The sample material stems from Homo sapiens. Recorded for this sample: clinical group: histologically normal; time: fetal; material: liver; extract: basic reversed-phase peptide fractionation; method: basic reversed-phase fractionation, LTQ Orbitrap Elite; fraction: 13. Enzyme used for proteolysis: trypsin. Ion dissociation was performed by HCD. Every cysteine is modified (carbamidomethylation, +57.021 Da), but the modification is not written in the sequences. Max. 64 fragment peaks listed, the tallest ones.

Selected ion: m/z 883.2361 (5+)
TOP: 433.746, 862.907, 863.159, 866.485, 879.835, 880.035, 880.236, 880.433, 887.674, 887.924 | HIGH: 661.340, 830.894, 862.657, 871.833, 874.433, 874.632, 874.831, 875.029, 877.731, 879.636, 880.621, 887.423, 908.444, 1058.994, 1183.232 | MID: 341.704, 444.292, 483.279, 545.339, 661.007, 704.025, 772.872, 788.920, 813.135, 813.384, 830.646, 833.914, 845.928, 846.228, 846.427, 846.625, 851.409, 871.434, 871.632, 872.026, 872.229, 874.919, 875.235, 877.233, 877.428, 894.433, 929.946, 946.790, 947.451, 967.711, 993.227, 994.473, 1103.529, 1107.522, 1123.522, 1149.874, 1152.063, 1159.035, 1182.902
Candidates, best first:
1. ADRDQYELLCLDNTRKPVDEYKDCHLAQVPSHTVVAR 0.90
Modifications: only the fixed ones
Chemical formula: C188H299N57O62S2
Theoretical neutral mass: 4411.1438 Da
Share of listed intensity explained: 42%
Protein: Serotransferrin (TF, P02787)
Organism: Homo sapiens
Observed mass: 4411.144 Da
Peak assignments: y4 at 444.292, y5 at 545.339, y6++ at 341.704, y8 at 866.485, y8++ at 433.746, y9++ at 483.279, y17+++ at 661.007, y18+++ at 704.025, y28+++ at 1103.529, b19++ at 1152.063, b22+++ at 908.444, b23+++ at 946.790, b28+++ at 1149.874, b29+++ at 1182.902, precursor-H2O^5 at 879.636, precursor-NH3^5 at 879.835, y17+++ isotope at 661.340, precursor-NH3^5 isotope at 880.035, precursor-NH3^5 2nd isotope at 880.236, precursor-NH3^5 3rd isotope at 880.433, b29+++ isotope at 1183.232